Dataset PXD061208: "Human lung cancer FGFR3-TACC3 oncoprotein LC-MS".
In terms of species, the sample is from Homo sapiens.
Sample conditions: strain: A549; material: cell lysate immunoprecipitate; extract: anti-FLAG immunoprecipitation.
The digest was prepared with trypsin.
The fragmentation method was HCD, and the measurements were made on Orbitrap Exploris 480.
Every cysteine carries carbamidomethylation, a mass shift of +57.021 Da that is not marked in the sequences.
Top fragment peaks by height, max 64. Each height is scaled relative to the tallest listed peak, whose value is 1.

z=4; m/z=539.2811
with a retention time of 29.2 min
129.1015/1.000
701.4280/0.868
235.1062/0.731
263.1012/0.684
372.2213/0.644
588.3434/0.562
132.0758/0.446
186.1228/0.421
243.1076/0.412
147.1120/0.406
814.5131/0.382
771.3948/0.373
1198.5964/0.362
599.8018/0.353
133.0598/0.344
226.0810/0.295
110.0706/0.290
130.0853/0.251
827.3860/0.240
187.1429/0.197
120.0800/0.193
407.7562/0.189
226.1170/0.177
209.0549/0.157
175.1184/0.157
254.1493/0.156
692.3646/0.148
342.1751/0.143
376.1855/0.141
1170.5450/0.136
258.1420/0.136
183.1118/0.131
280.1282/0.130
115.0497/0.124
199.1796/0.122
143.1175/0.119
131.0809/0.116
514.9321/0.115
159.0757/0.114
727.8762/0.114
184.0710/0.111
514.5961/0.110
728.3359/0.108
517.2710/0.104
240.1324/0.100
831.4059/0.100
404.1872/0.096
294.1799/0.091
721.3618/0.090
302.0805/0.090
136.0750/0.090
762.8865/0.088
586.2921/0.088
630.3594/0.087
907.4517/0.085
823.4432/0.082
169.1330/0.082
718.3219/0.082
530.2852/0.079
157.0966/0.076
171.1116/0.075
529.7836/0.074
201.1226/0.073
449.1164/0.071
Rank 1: NQVGTISAGKPMFSHQVPQK
Match confidence: 90%
Elemental formula: C94H152N28O28S | Precursor error: -4.6 ppm | Backbone bonds with an ion: 9 of 19 | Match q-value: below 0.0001 | Precursor neutral mass: 2153.095 Da
Peak identities:
129.10  y1-H2O
372.22  y3
243.11  b2
147.11  y1
771.39  b8
1198.60  y10
599.80  y10(2+)
226.08  b2-NH3
110.07  imm. H
130.09  y1-NH3
120.08  imm. F
692.36  y12(2+)
342.18  b3
258.14  y2-NH3
514.93  y14(3+) 13C
727.88  y13(2+)
514.60  y14(3+)
762.89  y14-NH3(2+)
823.44  y7
Probable second peptide in the scan: DFIISRPTK, 2+, precursor 538.80. Ions: b2 263.10, b3 376.19, y5 588.34, y6 701.43, y7 814.51